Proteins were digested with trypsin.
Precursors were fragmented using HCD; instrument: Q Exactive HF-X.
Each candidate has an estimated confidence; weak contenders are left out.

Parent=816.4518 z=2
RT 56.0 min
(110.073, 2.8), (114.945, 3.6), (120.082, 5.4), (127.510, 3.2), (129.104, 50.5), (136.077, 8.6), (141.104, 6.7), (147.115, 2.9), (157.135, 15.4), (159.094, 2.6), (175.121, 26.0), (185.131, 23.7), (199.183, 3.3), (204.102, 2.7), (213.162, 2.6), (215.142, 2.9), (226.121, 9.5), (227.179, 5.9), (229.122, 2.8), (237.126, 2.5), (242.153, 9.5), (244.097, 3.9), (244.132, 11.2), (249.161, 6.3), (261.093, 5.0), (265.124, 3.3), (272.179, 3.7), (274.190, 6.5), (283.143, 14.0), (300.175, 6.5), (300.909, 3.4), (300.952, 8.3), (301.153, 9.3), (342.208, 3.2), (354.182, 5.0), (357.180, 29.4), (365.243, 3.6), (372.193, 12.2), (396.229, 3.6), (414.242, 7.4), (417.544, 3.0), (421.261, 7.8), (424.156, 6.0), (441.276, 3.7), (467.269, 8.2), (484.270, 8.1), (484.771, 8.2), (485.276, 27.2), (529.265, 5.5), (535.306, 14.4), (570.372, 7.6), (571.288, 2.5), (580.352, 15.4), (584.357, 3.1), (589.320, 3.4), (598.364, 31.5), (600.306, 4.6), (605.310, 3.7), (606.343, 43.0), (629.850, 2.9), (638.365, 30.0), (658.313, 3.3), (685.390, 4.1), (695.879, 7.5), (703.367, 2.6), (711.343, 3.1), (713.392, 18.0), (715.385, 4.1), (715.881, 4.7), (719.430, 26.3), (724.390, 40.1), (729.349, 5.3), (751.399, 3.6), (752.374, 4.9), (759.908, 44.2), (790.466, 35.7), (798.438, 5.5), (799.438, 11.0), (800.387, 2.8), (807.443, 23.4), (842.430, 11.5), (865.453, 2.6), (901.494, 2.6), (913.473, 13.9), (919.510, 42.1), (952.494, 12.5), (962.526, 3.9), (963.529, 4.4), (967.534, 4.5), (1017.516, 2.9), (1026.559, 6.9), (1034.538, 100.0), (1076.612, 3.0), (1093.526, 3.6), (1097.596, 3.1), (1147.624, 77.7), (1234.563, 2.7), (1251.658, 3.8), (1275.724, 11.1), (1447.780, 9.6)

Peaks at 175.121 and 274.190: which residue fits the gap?
The observed gap, 99.069, agrees with the residue mass of valine (V), 99.068.

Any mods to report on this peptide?
No modifications to list.

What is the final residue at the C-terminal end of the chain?
Arginine, i.e. R.

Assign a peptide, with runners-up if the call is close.
IAGDKLDEAIANFVR
Confidence: secure, 99%

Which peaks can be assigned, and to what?
120.082: imm(F) | 157.135: a2 | 175.121: y1 | 185.131: b2 | 229.122: int LD | 242.153: b3 | 244.097: int AGD | 244.132: int DK | 274.190: y2 | 301.153: int GDK | 357.180: b4 | 372.193: int AGDK | 414.242: int GDKL | 421.261: y3 | 467.269: b5-H2O | 485.276: b5 | 535.306: y4 | 580.352: b6-H2O | 589.320: y5-NH3 | 598.364: b6 | 606.343: y5 | 629.850: y11-NH3++ | 638.365: y11++ | 695.879: y12++ | 713.392: b7 | 715.385: y13-H2O++ | 715.881: y13-NH3++ | 719.430: y6 | 724.390: y13++ | 751.399: y14-NH3++ | 759.908: y14++ | 790.466: y7 | 807.443: precursor-H2O++ | 842.430: b8 | 901.494: y8-H2O | 913.473: b9 | 919.510: y8 | 1017.516: y9-NH3 | 1026.559: b10 | 1034.538: y9 | 1097.596: b11 | 1147.624: y10 | 1275.724: y11 | 1447.780: y13

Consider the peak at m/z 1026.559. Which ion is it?
The ion at m/z 1026.559 is b10, corresponding to the first 10 residues (IAGDKLDEAI), charge 1+.